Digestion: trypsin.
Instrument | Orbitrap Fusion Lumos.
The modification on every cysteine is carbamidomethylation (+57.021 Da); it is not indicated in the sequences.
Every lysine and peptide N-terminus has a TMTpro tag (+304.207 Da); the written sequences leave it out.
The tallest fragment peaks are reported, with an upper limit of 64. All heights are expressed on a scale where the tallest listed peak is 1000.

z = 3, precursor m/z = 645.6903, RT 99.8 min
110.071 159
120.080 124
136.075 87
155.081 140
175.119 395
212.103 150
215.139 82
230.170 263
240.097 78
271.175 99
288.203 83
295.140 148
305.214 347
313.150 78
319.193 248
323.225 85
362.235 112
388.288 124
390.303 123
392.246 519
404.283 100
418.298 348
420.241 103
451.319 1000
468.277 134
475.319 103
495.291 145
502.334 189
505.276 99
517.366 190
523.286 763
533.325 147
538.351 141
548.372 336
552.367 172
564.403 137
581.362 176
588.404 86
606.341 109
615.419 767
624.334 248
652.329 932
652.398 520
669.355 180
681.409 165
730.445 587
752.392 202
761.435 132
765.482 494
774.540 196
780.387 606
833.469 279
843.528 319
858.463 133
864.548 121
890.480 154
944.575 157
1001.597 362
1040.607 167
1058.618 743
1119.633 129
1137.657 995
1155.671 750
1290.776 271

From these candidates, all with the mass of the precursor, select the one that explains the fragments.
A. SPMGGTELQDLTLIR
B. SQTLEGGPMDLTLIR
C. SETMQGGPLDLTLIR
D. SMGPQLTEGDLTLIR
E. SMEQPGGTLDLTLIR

E fits best.

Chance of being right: 99%
Peak identities: 155.081 is int. PG, 175.119 is y1, 212.103 is int. PGG, 215.139 is int. TL, 271.175 is y2-NH3, 288.203 is y2, 305.214 is cleaved tag, 313.150 is int. PGGT, 392.246 is b1, 495.291 is a2, 502.334 is y4, 505.276 is b2-H2O, 523.286 is b2, 615.419 is y5, 624.334 is a3, 652.329 is b3, 730.445 is y6, 752.392 is a4, 780.387 is b4, 843.528 is y7, 944.575 is y8, 1001.597 is y9, 1040.607 is y10-H2O, 1058.618 is y10, 1137.657 is y11-H2O, 1155.671 is y11